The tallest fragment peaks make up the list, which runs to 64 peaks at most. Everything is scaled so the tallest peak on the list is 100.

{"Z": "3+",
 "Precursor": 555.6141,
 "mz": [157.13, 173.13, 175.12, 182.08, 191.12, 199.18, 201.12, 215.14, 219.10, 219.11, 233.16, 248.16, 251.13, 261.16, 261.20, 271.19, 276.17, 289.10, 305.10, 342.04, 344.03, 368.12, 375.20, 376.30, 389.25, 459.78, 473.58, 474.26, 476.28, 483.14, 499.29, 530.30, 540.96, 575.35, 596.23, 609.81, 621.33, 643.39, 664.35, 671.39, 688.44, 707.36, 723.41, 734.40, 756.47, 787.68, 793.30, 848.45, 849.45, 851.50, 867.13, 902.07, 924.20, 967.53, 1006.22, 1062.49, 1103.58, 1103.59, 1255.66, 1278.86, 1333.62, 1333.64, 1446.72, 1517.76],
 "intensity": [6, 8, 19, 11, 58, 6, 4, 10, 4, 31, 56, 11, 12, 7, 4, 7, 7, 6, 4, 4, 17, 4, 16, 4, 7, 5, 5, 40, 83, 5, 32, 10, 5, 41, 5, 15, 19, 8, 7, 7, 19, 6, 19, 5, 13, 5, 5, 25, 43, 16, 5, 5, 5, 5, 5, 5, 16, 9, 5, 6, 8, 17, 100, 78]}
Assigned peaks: 173.13 [SL-28 internal] | 175.12 [y1] | 191.12 [a2] | 201.12 [SL internal] | 215.14 [LT internal] | 219.11 [b2] | 276.17 [y2] | 368.12 [DDH internal] | 389.25 [y3] | 476.28 [y4] | 483.14 [DDHD internal] | 575.35 [y5] | 609.81 [y10^2] | 688.44 [y6] | 851.50 [y7] | 1103.58 [y9] | 1333.64 [y11] | 1446.72 [y12] | 1517.76 [y13]
What it could be:
  FAIDDHDYLVSLTR [0.99]
Formula: C75H113N19O24 | Theoretical neutral mass: 1663.8206 Da | Precursor error: -0.1 ppm | Bonds covered: 12 of 13 | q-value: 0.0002 | Protein match: Phosphatidylinositol 5-phosphate 4-kinase type-2 gamma (Pip4k2c, Q91XU3) | Position in protein: 115-128 | Order taken from the database: H6-D7

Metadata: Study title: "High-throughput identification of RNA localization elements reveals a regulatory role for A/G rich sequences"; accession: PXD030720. organism=Mus musculus. Sample conditions: material: RNA pull-down eluate from differentiated neuronal cell lysate; extract: desthiobiotinylated RNA affinity purification. The peptides result from digestion with trypsin. Acquisition was done on Q Exactive HF. The peak lists were processed by MaxQuant, which moves fragments of known charge to their 1+ m/z.